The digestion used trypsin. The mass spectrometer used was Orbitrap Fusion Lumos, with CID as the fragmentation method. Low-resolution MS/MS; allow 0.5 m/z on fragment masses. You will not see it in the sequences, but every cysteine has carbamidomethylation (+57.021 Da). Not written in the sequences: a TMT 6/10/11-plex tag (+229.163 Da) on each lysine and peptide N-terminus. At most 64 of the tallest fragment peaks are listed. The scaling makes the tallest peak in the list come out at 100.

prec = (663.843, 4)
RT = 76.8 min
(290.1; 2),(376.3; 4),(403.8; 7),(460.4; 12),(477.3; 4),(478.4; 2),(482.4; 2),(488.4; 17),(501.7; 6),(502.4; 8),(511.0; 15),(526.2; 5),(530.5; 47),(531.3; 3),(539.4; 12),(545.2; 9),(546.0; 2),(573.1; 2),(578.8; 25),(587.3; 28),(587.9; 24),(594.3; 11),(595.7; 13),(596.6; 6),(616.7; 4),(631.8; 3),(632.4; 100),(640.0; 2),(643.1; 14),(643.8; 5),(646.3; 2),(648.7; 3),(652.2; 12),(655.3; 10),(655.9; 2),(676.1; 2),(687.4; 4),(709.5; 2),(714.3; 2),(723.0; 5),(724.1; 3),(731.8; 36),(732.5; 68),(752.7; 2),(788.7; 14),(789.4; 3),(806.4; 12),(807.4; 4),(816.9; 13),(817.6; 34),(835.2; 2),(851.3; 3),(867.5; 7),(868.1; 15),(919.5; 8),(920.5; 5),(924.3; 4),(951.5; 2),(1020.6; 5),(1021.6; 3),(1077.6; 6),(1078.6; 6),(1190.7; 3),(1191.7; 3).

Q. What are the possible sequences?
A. {"SYNPDLTGLCEPTPHDHIK": "near certain, 99%"}

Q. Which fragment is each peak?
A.
mz,ion
376.3,y1+
460.4,b6++
488.4,y6++ or y10+++
511.0,b7++
545.2,y12+++
578.8,y13+++
594.3,b3+
595.7,b9++
643.1,y9-H2O++
652.2,y9++
723.0,y10-H2O++
731.8,y10++
788.7,y11++
806.4,b5+
807.4,b5+ M+1
816.9,y12++
867.5,y13++
919.5,b6+
920.5,b6+ M+1
924.3,y14++
1020.6,b7+
1021.6,b7+ M+1
1077.6,b8+
1190.7,b9+
1191.7,b9+ M+1